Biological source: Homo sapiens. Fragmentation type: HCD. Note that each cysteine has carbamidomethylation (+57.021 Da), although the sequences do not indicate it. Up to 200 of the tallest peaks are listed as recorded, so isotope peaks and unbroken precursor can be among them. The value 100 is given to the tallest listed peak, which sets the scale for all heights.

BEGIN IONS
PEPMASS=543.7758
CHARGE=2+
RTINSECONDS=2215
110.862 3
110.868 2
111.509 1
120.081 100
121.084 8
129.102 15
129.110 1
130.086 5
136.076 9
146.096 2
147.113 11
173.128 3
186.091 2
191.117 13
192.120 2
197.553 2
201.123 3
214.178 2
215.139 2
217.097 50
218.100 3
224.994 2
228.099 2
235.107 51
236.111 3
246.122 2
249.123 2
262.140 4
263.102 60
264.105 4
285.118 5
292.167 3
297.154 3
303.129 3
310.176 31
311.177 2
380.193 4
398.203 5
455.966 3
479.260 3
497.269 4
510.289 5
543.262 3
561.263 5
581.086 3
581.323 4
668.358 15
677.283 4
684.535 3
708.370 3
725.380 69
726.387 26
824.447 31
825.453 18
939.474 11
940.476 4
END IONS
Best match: FDVGSASIYK
Estimated probability: 0.99
Formula: C50H75N11O16; Share of listed intensity explained: 78%; Order not fixed by the main ion series: S7-I8
Fragment ions: 120.081 [F immonium] | 121.084 [F immonium isotope] | 129.102 [y1-H2O] | 130.086 [y1-NH3] | 136.076 [Y immonium] | 147.113 [y1] | 173.128 [int SI-CO] | 201.123 [int SI] | 235.107 [a2] | 236.111 [a2 isotope] | 263.102 [b2] | 264.105 [b2 isotope] | 292.167 [y2-H2O] | 303.129 [int GSAS] | 310.176 [y2] | 311.177 [y2 isotope] | 510.289 [y4] | 581.323 [y5] | 668.358 [y6] | 725.380 [y7] | 726.387 [y7 isotope] | 824.447 [y8] | 825.453 [y8 isotope] | 939.474 [y9] | 940.476 [y9 isotope]